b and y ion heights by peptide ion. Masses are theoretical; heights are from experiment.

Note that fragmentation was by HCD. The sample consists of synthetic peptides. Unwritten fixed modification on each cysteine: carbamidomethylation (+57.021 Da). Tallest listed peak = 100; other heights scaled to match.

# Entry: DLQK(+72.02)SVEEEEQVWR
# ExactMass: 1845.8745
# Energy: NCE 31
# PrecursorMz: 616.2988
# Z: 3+
        Mass       I(rel)   Annotation
======================================
      175.12           84           y1
      229.12          100           b2
      230.64            2       y3(2+)
      294.67            1       y4(2+)
      357.18           35           b3
      361.20           45           y2
      460.27           39           y3
      557.29           13           b4
      588.33           41           y4
      602.29            1       y9(2+)
      630.29            1      b10(2+)
      644.32            4           b5
      717.37           57           y5
      743.39            6           b6
      745.86            4      y11(2+)
      846.41           19           y6
      872.44            1           b7
      975.45           24           y7
     1001.48            2           b8
     1104.50           15           y8
     1130.52            2           b9
     1203.56            2           y9
     1259.56            1          b10
     1290.60            1          y10

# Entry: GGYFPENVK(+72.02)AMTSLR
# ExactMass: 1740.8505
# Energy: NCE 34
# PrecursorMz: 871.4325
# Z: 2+
        Mass       I(rel)   Annotation
======================================
      175.12           14           y1
      278.11           32           b3
      288.20            2           y2
      375.24            4           y3
      476.28            9           y4
      607.32           10           y5
      659.35           11      y11(2+)
      678.36           24           y6
      732.88            3      y12(2+)
      878.48           38           y7
      977.54           15           y8
     1091.59           22           y9
     1135.54            2          b10
     1220.63           16          y10
     1317.68          100          y11
     1367.63            2          b12
     1464.75            4          y12

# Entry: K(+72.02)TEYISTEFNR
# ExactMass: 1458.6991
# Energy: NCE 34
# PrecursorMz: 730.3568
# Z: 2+
        Mass       I(rel)   Annotation
======================================
      175.12          100           y1
      289.16           22           y2
      302.17           11           b2
      431.21           13           b3
      436.23            4           y3
      512.75            5       b8(2+)
      753.35           35           y6
      866.44           19           y7
      895.44           10           b7
     1024.48           12           b8
     1029.50           32           y8
     1158.54           26           y9
     1259.59            5          y10

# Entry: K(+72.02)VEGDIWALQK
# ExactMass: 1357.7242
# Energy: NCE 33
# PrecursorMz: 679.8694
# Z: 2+
        Mass       I(rel)   Annotation
======================================
      147.11           12           y1
      275.17           19           y2
      300.19           61           b2
      388.26           29           y3
      429.23           16           b3
      450.73            2       b7(2+)
      459.29           41           y4
      601.28            7           b5
      645.37           27           y5
      714.37            6           b6
      758.46           17           y6
      873.48            5           y7
      900.45            3           b7
      930.50           35           y8
      971.48            6           b8
     1059.55          100           y9
     1084.57            1           b9
     1158.62           23          y10

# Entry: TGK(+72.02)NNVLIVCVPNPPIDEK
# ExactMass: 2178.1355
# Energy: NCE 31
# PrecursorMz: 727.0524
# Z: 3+
        Mass       I(rel)   Annotation
======================================
      147.11           32           y1
      159.08           16           b2
      180.10            1       b3(2+)
      276.16           10           y2
      294.14            3       b5(2+)
      343.68            5       b6(2+)
      349.69            3       y6(2+)
      359.19           15           b3
      400.22           11       b7(2+)
      455.24           34       y8(2+)
      456.76           13       b8(2+)
      473.24            4           b4
      506.30            1       b9(2+)
      584.79            8      y10(2+)
      587.28            8           b5
      601.32            4           y5
      686.35           26           b6
      698.37          100           y6
      799.43           27           b7
      812.41           11           y7
      853.96            3      y15(2+)
      909.47           79           y8
      910.98            7      y16(2+)
      912.51           11           b8
     1008.54            2           y9
     1011.04            9      y17(2+)
     1017.02            1      b18(2+)

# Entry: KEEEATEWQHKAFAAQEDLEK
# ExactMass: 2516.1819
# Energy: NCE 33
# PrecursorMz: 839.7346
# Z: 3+
        Mass       I(rel)   Annotation
======================================
      147.11           50           y1
      258.14           35           b2
      276.16           25           y2
      387.19           13           b3
      389.24           38           y3
      504.27           62           y4
      516.23           22           b4
      633.31           73           y5
      761.37          100           y6
      843.40           11      b14(2+)
     1121.52           14      b19(2+)
     1121.55           14          y10